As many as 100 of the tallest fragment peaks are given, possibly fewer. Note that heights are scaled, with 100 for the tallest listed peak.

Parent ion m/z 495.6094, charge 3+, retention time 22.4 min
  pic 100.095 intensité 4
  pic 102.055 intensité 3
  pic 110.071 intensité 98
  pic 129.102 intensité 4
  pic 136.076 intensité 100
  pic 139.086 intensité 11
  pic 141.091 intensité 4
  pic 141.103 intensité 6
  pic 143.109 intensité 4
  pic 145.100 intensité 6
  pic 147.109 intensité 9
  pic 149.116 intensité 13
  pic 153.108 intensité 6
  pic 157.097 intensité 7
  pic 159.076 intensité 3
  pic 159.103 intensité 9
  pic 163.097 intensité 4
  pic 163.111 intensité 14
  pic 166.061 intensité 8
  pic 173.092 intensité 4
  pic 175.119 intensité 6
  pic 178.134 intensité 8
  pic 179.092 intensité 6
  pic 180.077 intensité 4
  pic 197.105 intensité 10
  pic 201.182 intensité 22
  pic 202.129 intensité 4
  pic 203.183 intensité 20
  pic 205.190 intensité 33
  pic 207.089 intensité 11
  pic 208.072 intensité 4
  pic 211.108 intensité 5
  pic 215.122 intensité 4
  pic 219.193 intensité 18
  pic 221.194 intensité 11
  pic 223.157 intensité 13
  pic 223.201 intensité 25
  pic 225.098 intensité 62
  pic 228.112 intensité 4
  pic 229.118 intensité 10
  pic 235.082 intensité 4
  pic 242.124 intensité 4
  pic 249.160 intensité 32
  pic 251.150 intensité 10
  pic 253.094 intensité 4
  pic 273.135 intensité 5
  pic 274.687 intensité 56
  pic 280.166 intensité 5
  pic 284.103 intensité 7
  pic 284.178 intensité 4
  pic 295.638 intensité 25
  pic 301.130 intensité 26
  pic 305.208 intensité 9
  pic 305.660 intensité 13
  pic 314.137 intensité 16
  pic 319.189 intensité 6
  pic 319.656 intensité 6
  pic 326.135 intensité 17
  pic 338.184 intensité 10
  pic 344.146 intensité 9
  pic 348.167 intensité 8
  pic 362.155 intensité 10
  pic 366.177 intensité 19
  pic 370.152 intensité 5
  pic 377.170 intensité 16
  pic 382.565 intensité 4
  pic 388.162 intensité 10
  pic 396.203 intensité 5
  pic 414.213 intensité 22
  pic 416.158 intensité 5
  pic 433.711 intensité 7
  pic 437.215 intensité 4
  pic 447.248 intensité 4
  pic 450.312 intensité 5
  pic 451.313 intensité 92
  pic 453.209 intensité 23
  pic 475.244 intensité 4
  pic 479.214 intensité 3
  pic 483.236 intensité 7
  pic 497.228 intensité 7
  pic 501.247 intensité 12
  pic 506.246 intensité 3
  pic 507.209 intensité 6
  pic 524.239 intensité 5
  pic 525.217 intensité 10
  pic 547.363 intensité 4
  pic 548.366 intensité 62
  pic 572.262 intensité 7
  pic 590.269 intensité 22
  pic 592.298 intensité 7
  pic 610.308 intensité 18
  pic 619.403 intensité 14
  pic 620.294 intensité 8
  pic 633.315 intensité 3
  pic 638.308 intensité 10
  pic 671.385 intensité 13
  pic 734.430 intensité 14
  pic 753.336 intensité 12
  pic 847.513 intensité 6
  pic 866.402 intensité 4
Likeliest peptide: IYHSHIDAPK(itraq8)
Match confidence: secure
PTMs: an iTRAQ 8-plex tag on K10
Chemical formula: C61[13C]7H105N18[15N]O18
Error: -1.8 ppm
Intensity explained: 57%
Cleavages seen: 7 of 9
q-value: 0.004
Precursor neutral mass: 1483.806 Da
Order not shown by the fragments: I1-H3
Fragment ions: 110.071 H immonium, 136.076 Y immonium, 225.098 internal HS, 229.118 internal ID, 242.124 b(4)-H2O^2, 249.160 a(2), 251.150 internal HI, 273.135 internal YH-CO, 274.687 y(2)^2, 301.130 internal YH, 305.208 cleaved tag, 319.656 b(5)^2, 344.146 internal HSH-H2O, 362.155 internal HSH, 366.177 internal HID, 388.162 internal YHS, 396.203 b(3)-H2O, 414.213 b(3), 433.711 b(7)^2, 451.313 y(1), 453.209 internal SHID, 483.236 b(4)-H2O, 501.247 b(4), 525.217 internal YHSH, 548.366 y(2), 610.308 a(5), 619.403 y(3), 620.294 b(5)-H2O, 638.308 b(5), 734.430 y(4), 847.513 y(5), 866.402 b(7)

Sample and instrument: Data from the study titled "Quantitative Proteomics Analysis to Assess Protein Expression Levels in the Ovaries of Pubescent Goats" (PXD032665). The sample analysed here came from Capra hircus. Experimental condition: strain: Anhui white goat; material: ovary; itraq mix: prepubertal and pubertal ovaries. Digest: trypsin. Instrument of acquisition: Q Exactive HF.